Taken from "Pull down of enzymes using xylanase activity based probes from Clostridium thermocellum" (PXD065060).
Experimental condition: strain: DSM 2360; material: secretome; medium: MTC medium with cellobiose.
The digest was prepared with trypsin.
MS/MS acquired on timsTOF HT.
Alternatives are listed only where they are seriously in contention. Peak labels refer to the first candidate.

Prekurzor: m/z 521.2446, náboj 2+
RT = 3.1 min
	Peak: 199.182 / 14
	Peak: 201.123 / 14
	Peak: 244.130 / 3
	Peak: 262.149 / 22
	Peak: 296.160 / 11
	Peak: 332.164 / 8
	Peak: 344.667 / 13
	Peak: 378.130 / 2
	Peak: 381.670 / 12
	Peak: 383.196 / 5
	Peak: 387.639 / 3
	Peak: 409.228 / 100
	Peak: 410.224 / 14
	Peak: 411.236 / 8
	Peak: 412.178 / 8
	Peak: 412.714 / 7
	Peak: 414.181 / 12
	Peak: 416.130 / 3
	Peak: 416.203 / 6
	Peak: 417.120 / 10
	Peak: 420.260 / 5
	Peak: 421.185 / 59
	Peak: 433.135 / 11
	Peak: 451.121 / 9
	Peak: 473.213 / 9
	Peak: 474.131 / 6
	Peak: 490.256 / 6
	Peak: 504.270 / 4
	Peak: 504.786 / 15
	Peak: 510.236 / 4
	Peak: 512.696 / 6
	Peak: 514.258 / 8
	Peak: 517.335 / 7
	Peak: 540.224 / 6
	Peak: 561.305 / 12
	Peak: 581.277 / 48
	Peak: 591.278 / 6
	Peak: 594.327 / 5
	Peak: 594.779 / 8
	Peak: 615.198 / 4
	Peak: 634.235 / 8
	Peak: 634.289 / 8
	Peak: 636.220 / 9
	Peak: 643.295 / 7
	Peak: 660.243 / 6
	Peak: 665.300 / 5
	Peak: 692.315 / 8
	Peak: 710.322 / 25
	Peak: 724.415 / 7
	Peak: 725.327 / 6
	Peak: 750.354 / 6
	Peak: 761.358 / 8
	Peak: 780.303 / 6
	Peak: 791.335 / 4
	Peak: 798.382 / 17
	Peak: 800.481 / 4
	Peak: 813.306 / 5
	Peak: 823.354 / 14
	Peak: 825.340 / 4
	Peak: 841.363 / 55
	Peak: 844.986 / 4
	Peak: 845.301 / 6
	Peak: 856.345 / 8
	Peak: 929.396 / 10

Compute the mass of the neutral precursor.
Subtract 1.00728 from the m/z and multiply the result by 2: 1040.475 Da.

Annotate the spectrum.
[(201.123, "b2"), (332.164, "b3"), (409.228, "y3"), (412.178, "y7-H2O++"), (421.185, "y7++"), (581.277, "y5"), (692.315, "y6-H2O"), (710.322, "y6"), (823.354, "y7-H2O"), (841.363, "y7")]

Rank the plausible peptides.
SIMEGDPHR
Match probability: 0.95

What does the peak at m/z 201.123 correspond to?
Ion b2 is the peak at m/z 201.123: the first 2 residues (SI), charge 1+.

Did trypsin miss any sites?
No site was missed.

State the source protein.
NADH dehydrogenase (Quinone) (Cthe_0429, A3DCI8), residues 234 to 242.